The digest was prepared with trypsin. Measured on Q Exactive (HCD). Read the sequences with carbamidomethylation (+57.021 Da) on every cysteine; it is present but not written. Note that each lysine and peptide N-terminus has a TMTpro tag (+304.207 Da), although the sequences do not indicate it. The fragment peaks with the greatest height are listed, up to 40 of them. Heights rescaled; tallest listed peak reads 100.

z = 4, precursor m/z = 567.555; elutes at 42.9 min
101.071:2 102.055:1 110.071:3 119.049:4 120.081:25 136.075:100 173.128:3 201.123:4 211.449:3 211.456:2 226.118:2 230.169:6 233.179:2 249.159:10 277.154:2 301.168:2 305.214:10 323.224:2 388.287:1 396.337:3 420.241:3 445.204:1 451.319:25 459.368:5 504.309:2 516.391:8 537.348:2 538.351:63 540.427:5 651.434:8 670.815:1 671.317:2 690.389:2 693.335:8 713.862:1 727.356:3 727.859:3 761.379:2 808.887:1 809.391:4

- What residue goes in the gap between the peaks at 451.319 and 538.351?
  The observed gap, 87.032, agrees with the residue mass of serine (S), 87.032.

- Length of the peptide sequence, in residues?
  Peptide length = 15 residues.

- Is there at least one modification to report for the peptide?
  No, nothing to report.

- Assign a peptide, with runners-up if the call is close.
  DTGDTRESSSIYISK (prob. 0.99)

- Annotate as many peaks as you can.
  102.055  Imm-E
136.075  Imm-Y
173.128  internal-SI-CO
201.123  internal-SI
249.159  internal-IY-CO
277.154  internal-IY
305.214  intact tag
420.241  b1
451.319  y1
538.351  y2
651.434  y3
670.815  b10++
671.317  b10++ isotope
693.335  b4
727.356  b11++
727.859  b11++ isotope
808.887  b12++

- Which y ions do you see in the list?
  y1, y2 and y3.

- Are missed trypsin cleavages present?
  Total missed: 1 (after R6).